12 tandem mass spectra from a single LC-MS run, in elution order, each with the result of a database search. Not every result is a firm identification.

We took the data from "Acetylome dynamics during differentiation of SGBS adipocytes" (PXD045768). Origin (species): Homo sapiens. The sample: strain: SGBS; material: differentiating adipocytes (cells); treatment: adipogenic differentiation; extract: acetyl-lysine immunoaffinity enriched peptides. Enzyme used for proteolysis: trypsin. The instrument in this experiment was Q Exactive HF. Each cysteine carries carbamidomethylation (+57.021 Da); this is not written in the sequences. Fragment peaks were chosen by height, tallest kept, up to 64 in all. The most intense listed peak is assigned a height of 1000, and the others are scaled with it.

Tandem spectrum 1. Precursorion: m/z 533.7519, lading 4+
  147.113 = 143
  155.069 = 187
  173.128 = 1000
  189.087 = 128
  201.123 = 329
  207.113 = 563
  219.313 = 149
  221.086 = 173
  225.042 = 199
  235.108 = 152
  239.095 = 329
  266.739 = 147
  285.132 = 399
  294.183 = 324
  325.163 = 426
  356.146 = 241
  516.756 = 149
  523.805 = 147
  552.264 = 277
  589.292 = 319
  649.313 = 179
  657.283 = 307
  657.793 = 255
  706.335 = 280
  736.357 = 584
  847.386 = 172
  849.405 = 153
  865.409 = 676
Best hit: SFNHFDKDHGGALGPEEFK
Confidence: 90%
Other candidates: none
PTMs: none; Bond coverage: 7 of 18; Observed mass: 2130.978 Da; Residues whose order the peaks leave open: S1-F2, N3-A12
Assignments: {"y1": 147.113, "a2": 207.113, "b2": 235.108, "y2": 294.183, "y5++": 325.163, "internal-PEE": 356.146, "y4": 552.264, "y5": 649.313, "b12++": 657.283, "y6": 706.335}

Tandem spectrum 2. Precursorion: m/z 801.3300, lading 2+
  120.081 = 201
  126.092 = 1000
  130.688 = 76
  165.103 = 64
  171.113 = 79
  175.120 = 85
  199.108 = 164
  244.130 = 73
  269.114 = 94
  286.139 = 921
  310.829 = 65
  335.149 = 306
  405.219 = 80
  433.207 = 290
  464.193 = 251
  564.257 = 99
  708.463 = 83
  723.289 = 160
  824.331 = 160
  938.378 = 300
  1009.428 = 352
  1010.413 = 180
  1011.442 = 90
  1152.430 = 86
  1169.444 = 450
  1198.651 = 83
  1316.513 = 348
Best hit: DK(ac)FCANTCVECR
Confidence: 99%
Other candidates: none
PTMs: acetylation on K2; Bond coverage: 8 of 11; Observed mass: 1600.645 Da; Residues whose order the peaks leave open: D1-K2, C4-A5, C8-V9
Assignments: {"imm(F)": 120.081, "imm(K(ac)-NH3)": 126.092, "y1": 175.120, "b2-NH3": 269.114, "b2": 286.139, "y2": 335.149, "b3": 433.207, "y3": 464.193, "y5": 723.289, "y6": 824.331, "y7": 938.378, "y9-NH3": 1152.430, "y9": 1169.444, "y10": 1316.513}

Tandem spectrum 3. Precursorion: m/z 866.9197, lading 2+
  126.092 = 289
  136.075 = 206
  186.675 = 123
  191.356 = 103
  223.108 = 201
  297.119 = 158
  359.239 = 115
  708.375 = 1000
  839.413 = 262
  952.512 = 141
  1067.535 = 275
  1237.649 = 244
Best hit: SGTSYK(ac)DLMPHDLAR
Confidence: 90%
Other candidates: none
PTMs: acetylation on K6; Bond coverage: 6 of 14; Observed mass: 1731.825 Da; Residues whose order the peaks leave open: S1-Y5, P10-D12, L13-R15
Assignments: {"imm(K(ac)-NH3)": 126.092, "imm(Y)": 136.075, "y3": 359.239, "y6": 708.375, "y7": 839.413, "y8": 952.512, "y9": 1067.535, "y10": 1237.649}

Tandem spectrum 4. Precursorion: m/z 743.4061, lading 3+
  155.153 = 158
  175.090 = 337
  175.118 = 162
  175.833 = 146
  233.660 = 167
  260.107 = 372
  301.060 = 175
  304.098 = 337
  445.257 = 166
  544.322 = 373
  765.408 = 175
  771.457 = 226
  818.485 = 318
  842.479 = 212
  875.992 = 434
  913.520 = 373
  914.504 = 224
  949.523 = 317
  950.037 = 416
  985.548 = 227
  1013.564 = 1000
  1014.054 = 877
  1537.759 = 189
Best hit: AMGAFDK(ac)TRPVVAAGAVGLAQR
Confidence: 90%
Other candidates: none
PTMs: acetylation on K7; Bond coverage: 10 of 21; Observed mass: 2227.196 Da; Residues whose order the peaks leave open: A1-M2, K7-V12, G15-V17, G18-Q21
Assignments: {"a2": 175.090, "y1": 175.118, "b3": 260.107, "y5": 544.322, "y8": 771.457, "y16++": 818.485, "y9": 842.479, "y17++": 875.992, "y10": 913.520, "y18++": 949.523, "y20++": 1013.564}

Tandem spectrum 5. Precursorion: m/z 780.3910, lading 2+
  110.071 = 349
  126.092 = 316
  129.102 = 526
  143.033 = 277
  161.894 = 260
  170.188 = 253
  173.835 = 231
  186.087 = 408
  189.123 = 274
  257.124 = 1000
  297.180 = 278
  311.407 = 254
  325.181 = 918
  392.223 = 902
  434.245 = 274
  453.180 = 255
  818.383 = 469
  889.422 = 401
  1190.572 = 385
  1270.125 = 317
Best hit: ANAIMK(ac)AADEVAEGK
Confidence: 90%
Other candidates: none
PTMs: acetylation on K6; Bond coverage: 5 of 14; Observed mass: 1558.767 Da; Residues whose order the peaks leave open: A1-N2, M5-K6, A8-K15
Assignments: {"imm(K(ac)-NH3)": 126.092, "y1-H2O": 129.102, "b2": 186.087, "b3": 257.124, "y8": 818.383, "y9": 889.422, "y11": 1190.572}

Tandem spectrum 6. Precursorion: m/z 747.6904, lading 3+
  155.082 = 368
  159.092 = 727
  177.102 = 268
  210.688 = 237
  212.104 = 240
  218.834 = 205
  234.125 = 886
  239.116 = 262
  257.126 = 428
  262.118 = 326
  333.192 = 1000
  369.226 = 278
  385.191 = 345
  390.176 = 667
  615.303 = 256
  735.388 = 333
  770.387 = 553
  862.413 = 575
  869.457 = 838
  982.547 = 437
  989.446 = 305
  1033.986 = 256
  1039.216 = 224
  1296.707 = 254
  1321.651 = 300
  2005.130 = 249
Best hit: NFQQPGFTSGTGHFTAMVWK
Confidence: 90%
Other candidates: none
PTMs: none; Bond coverage: 5 of 19; Observed mass: 2240.049 Da; Residues whose order the peaks leave open: N1-F2, P5-F14, T15-V18, W19-K20
Assignments: {"internal-PG": 155.082, "imm(W)": 159.092, "a2": 234.125, "internal-QQ": 257.126, "b2": 262.118, "y2": 333.192, "b3": 390.176, "y6": 735.388, "y16++": 862.413, "b9-H2O": 989.446}

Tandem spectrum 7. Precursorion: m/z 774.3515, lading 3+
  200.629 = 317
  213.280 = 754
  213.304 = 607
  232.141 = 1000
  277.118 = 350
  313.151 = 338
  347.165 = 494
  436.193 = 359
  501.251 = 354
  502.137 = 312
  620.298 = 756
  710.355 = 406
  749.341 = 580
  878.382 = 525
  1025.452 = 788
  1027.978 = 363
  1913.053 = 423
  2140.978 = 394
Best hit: TTQFSCTLGEK(ac)FEETTADGR picked at isotope +1
Confidence: 90%
Other candidates: none
PTMs: acetylation on K11; Bond coverage: 6 of 19; Observed mass: 2320.033 Da (M+1 peak); Residues whose order the peaks leave open: T1-K11, T15-A17, G19-R20
Assignments: {"y2": 232.141, "internal-FE": 277.118, "b3-H2O": 313.151, "y3": 347.165, "y6": 620.298, "y7": 749.341, "y8": 878.382, "y9": 1025.452}

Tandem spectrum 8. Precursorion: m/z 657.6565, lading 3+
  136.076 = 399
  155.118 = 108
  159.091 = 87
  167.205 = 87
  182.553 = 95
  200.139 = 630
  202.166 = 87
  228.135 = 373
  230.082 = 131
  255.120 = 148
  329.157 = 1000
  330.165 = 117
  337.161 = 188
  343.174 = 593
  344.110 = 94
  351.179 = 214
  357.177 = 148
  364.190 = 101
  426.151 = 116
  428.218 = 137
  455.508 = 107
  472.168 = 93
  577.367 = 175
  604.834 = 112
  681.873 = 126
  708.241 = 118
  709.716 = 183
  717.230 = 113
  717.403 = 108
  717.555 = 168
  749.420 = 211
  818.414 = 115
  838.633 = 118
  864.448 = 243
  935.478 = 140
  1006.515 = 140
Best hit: NLEAINYM(ox)AADGDFK(ac)IK
Confidence: 95%
Other candidates: none
PTMs: oxidation on M8 and acetylation on K15; Bond coverage: 9 of 16; Observed mass: 1969.948 Da; Residues whose order the peaks leave open: N1-L2, I5-Y7, G12-D13, F14-K17
Assignments: {"imm(Y)": 136.076, "a2": 200.139, "b2": 228.135, "b3": 357.177, "b4": 428.218, "y4": 577.367, "y6": 749.420, "b7": 818.414, "y7": 864.448, "y8": 935.478, "y9": 1006.515}

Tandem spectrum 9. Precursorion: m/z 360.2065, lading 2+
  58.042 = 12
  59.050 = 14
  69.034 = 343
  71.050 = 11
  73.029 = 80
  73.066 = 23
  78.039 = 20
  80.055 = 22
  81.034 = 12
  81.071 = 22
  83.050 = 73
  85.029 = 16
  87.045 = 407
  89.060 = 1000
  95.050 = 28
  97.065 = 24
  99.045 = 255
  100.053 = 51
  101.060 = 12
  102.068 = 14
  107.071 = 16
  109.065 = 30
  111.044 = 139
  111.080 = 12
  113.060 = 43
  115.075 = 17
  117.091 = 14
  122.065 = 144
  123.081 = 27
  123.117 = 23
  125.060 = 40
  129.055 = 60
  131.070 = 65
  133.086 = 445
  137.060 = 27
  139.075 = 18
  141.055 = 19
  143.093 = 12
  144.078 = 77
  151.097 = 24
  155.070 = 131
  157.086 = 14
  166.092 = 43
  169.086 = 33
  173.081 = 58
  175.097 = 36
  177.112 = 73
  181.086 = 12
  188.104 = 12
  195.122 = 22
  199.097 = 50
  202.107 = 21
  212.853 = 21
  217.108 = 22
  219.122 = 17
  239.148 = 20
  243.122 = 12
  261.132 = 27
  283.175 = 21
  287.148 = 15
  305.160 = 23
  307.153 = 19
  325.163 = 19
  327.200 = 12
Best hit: TVLGSSR
Confidence: 25%
Other candidates: none
Observed mass: 718.398 Da
Assignments: -

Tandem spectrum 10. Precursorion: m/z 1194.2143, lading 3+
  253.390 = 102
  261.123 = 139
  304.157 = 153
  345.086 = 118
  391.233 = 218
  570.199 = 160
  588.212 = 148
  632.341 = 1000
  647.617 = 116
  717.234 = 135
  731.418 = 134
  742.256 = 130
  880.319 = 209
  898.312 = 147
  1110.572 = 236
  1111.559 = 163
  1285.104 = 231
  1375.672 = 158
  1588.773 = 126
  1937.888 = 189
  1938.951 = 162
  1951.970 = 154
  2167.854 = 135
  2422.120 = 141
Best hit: DGSCSVEYIPYEAGTYSLNVTYGGHQ(deam)VPGSPFK
Confidence: 65%
Other candidates: DGSCSVEYIPYEAGTYSLN(deam)VTYGGHQVPGSPFK (10%)
The peaks do not settle the modification site.
Observed mass: 3579.621 Da
Assignments for the first candidate: {"internal-PY": 261.123, "y3": 391.233, "b6-H2O": 588.212, "y6": 632.341, "y7": 731.418, "b8-H2O": 880.319, "b8": 898.312, "y11": 1111.559, "y13": 1375.672, "y15": 1588.773, "y18": 1951.970}

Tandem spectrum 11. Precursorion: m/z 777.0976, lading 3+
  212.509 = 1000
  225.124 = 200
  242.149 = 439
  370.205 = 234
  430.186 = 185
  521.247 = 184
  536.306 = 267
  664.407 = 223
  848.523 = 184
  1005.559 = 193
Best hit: LQQLEDK(ac)LNNELLAKFLEK picked at isotope +1
Confidence: 75%
Other candidates: LQQLEDK(ac)LNN(deam)ELLAKFLEK (5%); LQQLEDK(ac)LN(deam)NELLAKFLEK (5%)
A deamidated peptide is hard to tell from a heavier isotope of the unmodified one.
Observed mass: 2328.271 Da (M+1 peak)
Assignments for the first candidate: {"b2-NH3": 225.124, "b2": 242.149, "b3": 370.205, "y4": 536.306, "y5": 664.407, "y7": 848.523}

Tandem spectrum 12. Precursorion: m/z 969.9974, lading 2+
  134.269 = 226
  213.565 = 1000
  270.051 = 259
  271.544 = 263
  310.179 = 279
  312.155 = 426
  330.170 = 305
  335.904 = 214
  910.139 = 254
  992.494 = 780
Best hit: EISLWFK(ac)PEELVDYK picked at isotope +1
Confidence: 60%
Other candidates: none
Observed mass: 1937.980 Da (M+1 peak)
Assignments: {"y2": 310.179, "b3-H2O": 312.155, "b3": 330.170, "y8": 992.494}